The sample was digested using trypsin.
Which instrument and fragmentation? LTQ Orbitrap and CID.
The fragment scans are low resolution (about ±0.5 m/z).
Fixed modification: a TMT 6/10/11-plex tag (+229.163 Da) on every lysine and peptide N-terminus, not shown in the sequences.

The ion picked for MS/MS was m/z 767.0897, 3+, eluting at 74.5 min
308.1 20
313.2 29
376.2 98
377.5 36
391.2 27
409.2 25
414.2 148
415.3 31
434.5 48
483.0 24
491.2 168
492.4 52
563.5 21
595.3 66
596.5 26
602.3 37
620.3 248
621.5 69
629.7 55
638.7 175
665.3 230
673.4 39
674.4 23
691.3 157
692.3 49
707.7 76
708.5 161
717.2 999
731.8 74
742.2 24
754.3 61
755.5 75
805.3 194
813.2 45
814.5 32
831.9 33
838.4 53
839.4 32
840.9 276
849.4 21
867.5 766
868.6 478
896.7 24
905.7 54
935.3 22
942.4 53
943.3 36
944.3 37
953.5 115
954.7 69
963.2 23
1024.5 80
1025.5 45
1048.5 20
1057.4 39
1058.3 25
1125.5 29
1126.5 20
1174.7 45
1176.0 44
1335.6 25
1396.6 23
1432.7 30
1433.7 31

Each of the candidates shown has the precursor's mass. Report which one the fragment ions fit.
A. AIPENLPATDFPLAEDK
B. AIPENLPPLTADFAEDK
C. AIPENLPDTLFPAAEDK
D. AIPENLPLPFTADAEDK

Candidate B: AIPENLPPLTADFAEDK.

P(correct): 0.99
Annotated peaks:
376.2 y1
491.2 y2
620.3 y3
691.3 y4
838.4 y5
953.5 y6
1024.5 y7
1125.5 y8
563.5 y8^2
1335.6 y10
1432.7 y11
717.2 y11^2
414.2 b2
754.3 b5
867.5 b6
1174.7 b9
638.7 b10^2
805.3 b13^2
840.9 b14^2
602.3 y3-H2O
673.4 y4-H2O
849.4 b6-H2O
665.3 b11-H2O^2 or b11-NH3^2
415.3 b2+i
492.4 y2+i
621.5 y3+i
692.3 y4+i
839.4 y5+i
868.6 b6+i
1025.5 y7+i
1126.5 y8+i